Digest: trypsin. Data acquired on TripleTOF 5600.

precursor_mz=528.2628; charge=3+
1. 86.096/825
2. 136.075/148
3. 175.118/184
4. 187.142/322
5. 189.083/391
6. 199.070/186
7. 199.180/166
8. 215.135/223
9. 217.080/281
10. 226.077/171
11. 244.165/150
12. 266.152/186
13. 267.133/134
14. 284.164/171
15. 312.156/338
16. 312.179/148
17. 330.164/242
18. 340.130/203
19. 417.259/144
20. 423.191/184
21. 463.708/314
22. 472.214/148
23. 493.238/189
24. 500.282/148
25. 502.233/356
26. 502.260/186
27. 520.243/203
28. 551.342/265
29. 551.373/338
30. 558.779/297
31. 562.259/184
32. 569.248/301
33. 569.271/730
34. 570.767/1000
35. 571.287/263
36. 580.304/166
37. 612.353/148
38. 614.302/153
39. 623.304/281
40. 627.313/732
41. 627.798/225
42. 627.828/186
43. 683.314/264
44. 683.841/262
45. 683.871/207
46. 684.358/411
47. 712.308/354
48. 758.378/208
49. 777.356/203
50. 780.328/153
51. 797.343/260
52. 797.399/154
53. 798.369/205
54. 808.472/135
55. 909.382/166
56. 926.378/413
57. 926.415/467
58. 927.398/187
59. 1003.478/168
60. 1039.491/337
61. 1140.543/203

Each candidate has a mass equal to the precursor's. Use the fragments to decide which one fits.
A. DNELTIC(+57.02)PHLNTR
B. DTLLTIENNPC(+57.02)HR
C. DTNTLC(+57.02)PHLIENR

The peptide is DTLLTIENNPC(+57.02)HR (B).

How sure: 99%
Fragment assignments:
86.096 immonium L/I
175.118 y1
189.083 a2
199.070 b2-H2O
217.080 b2
312.156 b3-H2O
312.179 y2
330.164 b3
472.214 y3
520.243 y8 2+
562.259 y9-NH3 2+
569.271 y4
570.767 y9 2+
627.313 y10 2+
683.314 y5
683.841 y11 2+
780.328 y6-NH3
797.343 y6
926.378 y7
1039.491 y8
1140.543 y9